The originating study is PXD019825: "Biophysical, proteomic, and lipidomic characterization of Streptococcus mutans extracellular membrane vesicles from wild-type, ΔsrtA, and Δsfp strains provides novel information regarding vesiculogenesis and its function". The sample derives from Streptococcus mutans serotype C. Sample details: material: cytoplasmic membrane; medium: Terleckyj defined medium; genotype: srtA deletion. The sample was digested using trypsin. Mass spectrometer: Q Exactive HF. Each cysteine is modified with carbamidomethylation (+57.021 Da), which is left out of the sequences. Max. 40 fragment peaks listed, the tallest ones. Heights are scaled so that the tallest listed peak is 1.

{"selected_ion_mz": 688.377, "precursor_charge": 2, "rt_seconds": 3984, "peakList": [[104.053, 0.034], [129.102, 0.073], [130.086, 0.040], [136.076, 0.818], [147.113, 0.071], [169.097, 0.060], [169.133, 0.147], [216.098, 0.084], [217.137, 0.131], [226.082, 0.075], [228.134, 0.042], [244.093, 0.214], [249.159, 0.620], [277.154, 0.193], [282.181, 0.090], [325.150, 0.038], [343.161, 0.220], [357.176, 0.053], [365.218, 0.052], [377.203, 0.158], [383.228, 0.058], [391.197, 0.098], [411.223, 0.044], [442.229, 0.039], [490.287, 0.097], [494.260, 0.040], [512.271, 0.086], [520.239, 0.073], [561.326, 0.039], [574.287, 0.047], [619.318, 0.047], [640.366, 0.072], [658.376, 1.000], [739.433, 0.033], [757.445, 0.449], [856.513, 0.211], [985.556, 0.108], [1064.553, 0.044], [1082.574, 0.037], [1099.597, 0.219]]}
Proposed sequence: YLNEVVPALTEK
Chance of being right: 99%
Next best: none
Modified residues: none; Chemical formula: C63H102N14O20; Share of listed intensity explained: 90%; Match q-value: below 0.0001; Source protein: Large ribosomal subunit protein uL5 (rplE, Q8DS25); Position in protein: 9-20; Precursor neutral mass: 1374.739 Da; Order not fixed by the main ion series: Y1-L2, T10-E11
Fragment annotation:
* 147.113 = y1 +K
* 377.203 = y3 +TE
* 490.287 = y4 +L
* 561.326 = y5 +A
* 658.376 = y6 +P
* 757.445 = y7 +V
* 856.513 = y8 +V
* 985.556 = y9 +E
* 1099.597 = y10 +N
* 277.154 = b2 +YL
* 391.197 = b3 +N
* 520.239 = b4 +E
* 129.102 = y1-H2O
* 130.086 = y1-NH3
* 640.366 = y6-H2O
* 739.433 = y7-H2O
* 249.159 = a2
* 169.097 = internal PA
* 216.098 = internal NE-CO
* 226.082 = internal NE-H2O
* 228.134 = internal LN
* 244.093 = internal NE
* 282.181 = internal PAL
* 325.150 = internal NEV-H2O
* 343.161 = internal NEV
* 357.176 = internal LNE
* 383.228 = internal PALT
* 442.229 = internal NEVV
* 512.271 = internal PALTE
* 136.076 = imm. Y